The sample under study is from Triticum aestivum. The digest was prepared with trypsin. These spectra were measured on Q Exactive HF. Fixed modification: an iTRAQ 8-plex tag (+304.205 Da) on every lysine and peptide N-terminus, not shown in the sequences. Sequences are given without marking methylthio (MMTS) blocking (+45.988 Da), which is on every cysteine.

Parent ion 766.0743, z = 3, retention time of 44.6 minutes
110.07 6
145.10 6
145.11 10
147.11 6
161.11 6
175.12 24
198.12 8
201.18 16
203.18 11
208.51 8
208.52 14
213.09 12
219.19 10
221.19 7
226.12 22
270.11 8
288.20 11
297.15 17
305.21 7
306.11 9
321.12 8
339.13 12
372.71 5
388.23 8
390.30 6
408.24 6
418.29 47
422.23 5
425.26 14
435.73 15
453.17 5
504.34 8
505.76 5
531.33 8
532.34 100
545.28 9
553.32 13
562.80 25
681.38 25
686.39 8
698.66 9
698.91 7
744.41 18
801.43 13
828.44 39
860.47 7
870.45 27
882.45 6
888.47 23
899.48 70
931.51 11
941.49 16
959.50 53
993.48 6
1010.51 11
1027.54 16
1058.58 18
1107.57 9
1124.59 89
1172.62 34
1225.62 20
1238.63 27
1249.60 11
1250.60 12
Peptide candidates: {"LNPDGSAVNPQAFQQHIR": "99%"}
Formula: C93[13C]7H158N31[15N]O30
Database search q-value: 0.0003
Residues whose order the peaks leave open: P3-D4
Ion assignments: imm. H at 110.07 | y1 at 175.12 | internal-PQ-CO at 198.12 | internal-PD at 213.09 | internal-PQ at 226.12 | internal-PDG at 270.11 | y2 at 288.20 | internal-PQA at 297.15 | a1 at 390.30 | y3-NH3 at 408.24 | b1 at 418.29 | y3 at 425.26 | a2 at 504.34 | y8-NH3²⁺ at 505.76 | b2 at 532.34 | y4 at 553.32 | y9²⁺ at 562.80 | y5 at 681.38 | b4 at 744.41 | b5 at 801.43 | y6 at 828.44 | b6-H2O at 870.45 | y7-NH3 at 882.45 | b6 at 888.47 | y7 at 899.48 | a7 at 931.51 | b7-H2O at 941.49 | b7 at 959.50 | y8-NH3 at 1010.51 | y8 at 1027.54 | b8 at 1058.58 | y9-NH3 at 1107.57 | y9 at 1124.59 | b9 at 1172.62 | y10 at 1238.63